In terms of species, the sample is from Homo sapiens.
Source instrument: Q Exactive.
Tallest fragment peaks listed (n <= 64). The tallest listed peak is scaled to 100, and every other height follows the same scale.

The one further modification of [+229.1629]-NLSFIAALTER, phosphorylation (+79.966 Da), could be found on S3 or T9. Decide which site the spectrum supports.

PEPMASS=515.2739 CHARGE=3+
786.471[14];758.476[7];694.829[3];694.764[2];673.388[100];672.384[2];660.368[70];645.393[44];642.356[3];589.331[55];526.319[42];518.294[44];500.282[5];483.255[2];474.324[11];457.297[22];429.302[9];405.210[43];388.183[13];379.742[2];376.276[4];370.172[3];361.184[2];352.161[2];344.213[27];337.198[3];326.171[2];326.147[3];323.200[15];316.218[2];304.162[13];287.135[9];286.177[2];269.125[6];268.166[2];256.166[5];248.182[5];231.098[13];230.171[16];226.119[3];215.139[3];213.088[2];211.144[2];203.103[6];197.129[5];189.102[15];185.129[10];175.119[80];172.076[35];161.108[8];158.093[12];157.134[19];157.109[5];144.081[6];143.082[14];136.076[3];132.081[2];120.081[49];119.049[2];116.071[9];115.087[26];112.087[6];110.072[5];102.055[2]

The ion evidence from y(4) at 518.294, y(5) at 589.331 and y(6) at 660.368 matches a modified S3 and not a modification on T9. Position of the modification: S3. Written out: [+229.1629]-NLS[+79.9663]FIAALTER.

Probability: 99%
Marked peaks:
* 175.119 = y(1)
* 304.162 = y(2)
* 405.210 = y(3)
* 518.294 = y(4)
* 589.331 = y(5)
* 660.368 = y(6)
* 344.213 = b(1)
* 457.297 = b(2)
* 157.109 = y(1)-18
* 158.093 = y(1)-17
* 287.135 = y(2)-17
* 388.183 = y(3)-17
* 500.282 = y(4)-18
* 642.356 = y(6)-18
* 526.319 = b(3)-98
* 673.388 = b(4)-98
* 786.471 = b(5)-98
* 316.218 = a(1)
* 429.302 = a(2)
* 115.087 = internal-AA-28
* 143.082 = internal-AA
* 157.134 = internal-IA-28
* 185.129 = internal-IA
* 197.129 = internal-LT-18
* 203.103 = internal-TE-28
* 213.088 = internal-TE-18
* 215.139 = internal-LT
* 231.098 = internal-TE
* 256.166 = internal-IAA
* 268.166 = internal-ALT-18
* 286.177 = internal-ALT
* 102.055 = E immonium
* 112.087 = R-17 immonium
* 120.081 = F immonium
* 230.171 = whole tag